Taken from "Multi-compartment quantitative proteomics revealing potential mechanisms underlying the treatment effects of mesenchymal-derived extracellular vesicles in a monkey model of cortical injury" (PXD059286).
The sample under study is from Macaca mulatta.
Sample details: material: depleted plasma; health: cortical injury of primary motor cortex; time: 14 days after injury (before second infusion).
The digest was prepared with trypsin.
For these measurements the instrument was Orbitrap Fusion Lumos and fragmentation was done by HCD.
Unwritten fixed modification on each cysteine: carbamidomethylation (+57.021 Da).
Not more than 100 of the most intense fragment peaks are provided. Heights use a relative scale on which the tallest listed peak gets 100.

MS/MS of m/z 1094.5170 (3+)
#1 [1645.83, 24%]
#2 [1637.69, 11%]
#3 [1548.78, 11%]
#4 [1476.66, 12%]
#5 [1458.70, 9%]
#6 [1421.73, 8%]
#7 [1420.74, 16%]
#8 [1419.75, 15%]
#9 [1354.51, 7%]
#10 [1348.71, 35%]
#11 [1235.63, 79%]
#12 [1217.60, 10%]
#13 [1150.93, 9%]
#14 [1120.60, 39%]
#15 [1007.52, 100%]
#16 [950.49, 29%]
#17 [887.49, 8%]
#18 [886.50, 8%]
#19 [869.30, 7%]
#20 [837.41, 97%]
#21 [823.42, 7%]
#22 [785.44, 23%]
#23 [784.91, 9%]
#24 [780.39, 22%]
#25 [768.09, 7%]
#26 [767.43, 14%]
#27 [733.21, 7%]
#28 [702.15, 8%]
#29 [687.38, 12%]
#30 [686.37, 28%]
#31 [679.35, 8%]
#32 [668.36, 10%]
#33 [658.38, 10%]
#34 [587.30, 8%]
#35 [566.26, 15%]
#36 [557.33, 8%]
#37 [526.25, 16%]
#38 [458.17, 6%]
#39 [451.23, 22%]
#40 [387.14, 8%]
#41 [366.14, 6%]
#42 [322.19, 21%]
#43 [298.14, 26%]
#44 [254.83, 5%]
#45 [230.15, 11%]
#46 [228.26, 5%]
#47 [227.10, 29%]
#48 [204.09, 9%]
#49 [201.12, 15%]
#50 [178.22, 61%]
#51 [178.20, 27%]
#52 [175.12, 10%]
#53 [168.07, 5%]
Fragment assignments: 175.12 is y1; 322.19 is y2; 451.23 is y3; 566.26 is y4; 679.35 is y5; 780.39 is y6; 837.41 is y7; 950.49 is y8; 1007.52 is y9; 1120.60 is y10; 1235.63 is y11; 1348.71 is y12; 1419.75 is y13; 1548.78 is y14; 1645.83 is y15; 823.42 is y15(2+); 587.30 is b5; 686.37 is b6; 785.44 is b7; 886.50 is b8; 1217.60 is b11; 1476.66 is b14; 668.36 is b6-H2O; 767.43 is b7-H2O; 201.12 is a2; 658.38 is a6; 227.10 is int. PE; 230.15 is int. TK; 298.14 is int. PEA; 387.14 is int. CPE; 458.17 is int. CPEA; 526.25 is int. PEAID; 1420.74 is y13+i
Peptide matches:
1) EVTKEVVTSEDGSDCPEAIDLGIGTLDEFR, 99%
Modifications: only the fixed ones
Calculated monoisotopic mass: 3280.5293 Da
Error: -0.0 ppm
Intensity explained: 77%
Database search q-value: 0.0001
Measured neutral mass: 3280.529 Da
Order not fixed by the main ion series: E1-E5, S9-D11, G12-D14